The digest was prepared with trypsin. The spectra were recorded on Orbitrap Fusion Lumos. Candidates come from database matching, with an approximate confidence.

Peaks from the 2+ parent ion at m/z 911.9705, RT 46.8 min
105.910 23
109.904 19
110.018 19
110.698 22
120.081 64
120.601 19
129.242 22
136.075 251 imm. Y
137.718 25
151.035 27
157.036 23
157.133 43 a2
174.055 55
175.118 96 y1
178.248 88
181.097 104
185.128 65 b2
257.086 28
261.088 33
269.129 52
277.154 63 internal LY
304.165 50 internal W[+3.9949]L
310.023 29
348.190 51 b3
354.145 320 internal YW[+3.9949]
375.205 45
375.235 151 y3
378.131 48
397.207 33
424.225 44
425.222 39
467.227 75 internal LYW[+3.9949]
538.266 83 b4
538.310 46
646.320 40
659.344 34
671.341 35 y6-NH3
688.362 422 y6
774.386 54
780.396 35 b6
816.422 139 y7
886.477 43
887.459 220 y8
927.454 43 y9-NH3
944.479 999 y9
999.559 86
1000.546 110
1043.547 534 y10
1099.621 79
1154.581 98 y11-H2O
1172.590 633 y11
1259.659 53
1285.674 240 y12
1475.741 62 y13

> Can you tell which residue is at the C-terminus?
Arginine (R).

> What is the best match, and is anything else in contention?
ALYW[+3.9949]LEVGAQPTDTVR (confidence 90%)

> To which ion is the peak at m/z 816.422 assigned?
The ion observed at m/z 816.422 is y7. It represents the last 7 residues (QPTDTVR), charge 1+.

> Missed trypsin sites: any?
The peptide contains none.